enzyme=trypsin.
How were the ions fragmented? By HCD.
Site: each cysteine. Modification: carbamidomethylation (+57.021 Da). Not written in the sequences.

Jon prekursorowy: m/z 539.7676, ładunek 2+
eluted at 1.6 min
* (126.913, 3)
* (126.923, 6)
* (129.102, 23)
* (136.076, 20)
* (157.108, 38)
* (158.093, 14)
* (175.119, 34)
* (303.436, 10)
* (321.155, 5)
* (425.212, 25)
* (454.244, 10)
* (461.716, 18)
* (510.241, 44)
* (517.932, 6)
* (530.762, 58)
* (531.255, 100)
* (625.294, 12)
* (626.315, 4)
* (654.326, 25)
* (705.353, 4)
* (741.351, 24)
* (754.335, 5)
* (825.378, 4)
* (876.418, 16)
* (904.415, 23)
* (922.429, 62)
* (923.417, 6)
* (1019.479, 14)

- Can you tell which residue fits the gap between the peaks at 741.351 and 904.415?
  Delta = 163.064; match: tyrosine (Y) (residue mass 163.063).

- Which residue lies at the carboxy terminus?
  R = arginine.

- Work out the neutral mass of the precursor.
  The value is 1077.521 Da, the product of (m/z − 1.00728) and 2.

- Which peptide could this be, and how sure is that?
  RPAEAESYR (firm, 99%)

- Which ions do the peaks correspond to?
  531.255 prec-NH3++, 922.429 y8, 530.762 prec-H2O++, 157.108 y1-H2O, 175.119 y1, 654.326 b6, 425.212 y3, 741.351 b7, 904.415 b8, 136.076 imm Y, 461.716 y8++, 876.418 a8, 158.093 y1-NH3, 625.294 y5, 454.244 b4, 754.335 y6, 321.155 y2-NH3, 825.378 y7

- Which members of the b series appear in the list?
  b4, b6, b7 and b8.

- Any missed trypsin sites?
  There are none.

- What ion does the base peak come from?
  What appears at m/z 531.255 is prec-NH3++, namely the whole peptide after loss of ammonia.

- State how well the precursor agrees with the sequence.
  The computed m/z is 539.7674; the error is therefore +0.3 ppm.